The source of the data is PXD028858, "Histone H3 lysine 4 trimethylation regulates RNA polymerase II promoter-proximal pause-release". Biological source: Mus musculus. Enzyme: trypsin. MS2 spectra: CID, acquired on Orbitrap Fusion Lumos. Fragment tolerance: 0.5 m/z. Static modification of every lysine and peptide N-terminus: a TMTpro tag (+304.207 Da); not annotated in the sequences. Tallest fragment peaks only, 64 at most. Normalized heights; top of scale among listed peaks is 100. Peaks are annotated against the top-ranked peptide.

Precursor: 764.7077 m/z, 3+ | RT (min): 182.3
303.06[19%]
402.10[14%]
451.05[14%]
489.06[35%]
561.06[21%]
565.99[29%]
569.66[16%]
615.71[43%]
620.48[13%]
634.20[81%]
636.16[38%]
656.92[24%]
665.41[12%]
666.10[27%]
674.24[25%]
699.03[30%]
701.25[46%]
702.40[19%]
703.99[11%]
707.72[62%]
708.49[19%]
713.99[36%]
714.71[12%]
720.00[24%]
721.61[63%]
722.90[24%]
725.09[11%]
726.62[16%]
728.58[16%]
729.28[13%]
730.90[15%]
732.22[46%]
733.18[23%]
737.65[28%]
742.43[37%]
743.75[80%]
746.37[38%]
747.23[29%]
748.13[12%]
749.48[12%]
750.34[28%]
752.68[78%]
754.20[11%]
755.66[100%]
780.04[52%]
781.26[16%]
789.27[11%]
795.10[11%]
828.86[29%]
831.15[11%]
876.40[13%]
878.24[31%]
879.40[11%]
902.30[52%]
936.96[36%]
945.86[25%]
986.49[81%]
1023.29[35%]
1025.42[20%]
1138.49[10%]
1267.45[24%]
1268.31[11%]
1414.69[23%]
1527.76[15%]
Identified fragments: 986.49 b14-H2O++; 634.20 b8++; 752.68 y12++; 707.72 b9++; 902.30 b12++; 636.16 y5; 936.96 b13-H2O++; 489.06 y4; 1023.29 b6; 878.24 y7; 828.86 b11++; 674.24 b3; 945.86 b13++; 1267.45 b8; 1414.69 b9; 561.06 b2; 1025.42 y8; 303.06 y2; 1527.76 b10; 402.10 y3; 876.40 b5; 789.27 b4; 1268.31 b8 isotope; 879.40 y7 isotope; 1138.49 b7
Likeliest peptide: QQLDSFDEFIQ[Deamidated]M[Oxidation]SVQR
Match probability: 95%
PTMs: deamidation on Q11 and oxidation on M12
Elemental formula: C93[13C]7H155N23[15N]2O34S
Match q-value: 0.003
Neutral mass: 2291.101 Da